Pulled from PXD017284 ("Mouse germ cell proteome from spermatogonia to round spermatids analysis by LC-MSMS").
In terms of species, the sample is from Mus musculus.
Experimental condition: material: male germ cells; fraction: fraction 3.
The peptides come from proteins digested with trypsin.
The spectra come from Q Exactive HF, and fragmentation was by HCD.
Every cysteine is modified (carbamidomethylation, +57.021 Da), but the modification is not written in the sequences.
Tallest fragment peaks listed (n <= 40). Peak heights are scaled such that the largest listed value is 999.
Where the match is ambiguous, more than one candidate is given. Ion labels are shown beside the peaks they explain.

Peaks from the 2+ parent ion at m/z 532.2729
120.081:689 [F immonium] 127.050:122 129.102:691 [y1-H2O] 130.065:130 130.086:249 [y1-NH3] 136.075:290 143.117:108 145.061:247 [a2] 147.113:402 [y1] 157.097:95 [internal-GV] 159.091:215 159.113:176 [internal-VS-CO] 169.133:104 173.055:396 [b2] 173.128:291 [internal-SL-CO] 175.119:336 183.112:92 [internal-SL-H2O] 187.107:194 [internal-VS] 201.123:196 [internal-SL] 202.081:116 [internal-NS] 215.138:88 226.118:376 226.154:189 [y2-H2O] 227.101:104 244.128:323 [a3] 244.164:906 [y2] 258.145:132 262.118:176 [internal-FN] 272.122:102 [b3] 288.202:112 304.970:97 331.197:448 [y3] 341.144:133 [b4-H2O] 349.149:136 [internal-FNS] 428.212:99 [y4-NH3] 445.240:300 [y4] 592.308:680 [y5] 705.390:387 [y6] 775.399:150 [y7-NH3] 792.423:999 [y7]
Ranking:
- N(deam)GVSLFNSPK: 98%
Modified residues: deamidation on N1
Chemical formula: C47H74N12O16
Monoisotopic mass: 1062.5346 Da
Mass error: -3.1 ppm
Bonds covered: 8 of 9
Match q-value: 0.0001
Source protein: Protein ELYS (Ahctf1, Q8CJF7)
Observed mass: 1062.531 Da
Stretches of unproven order: N1-G2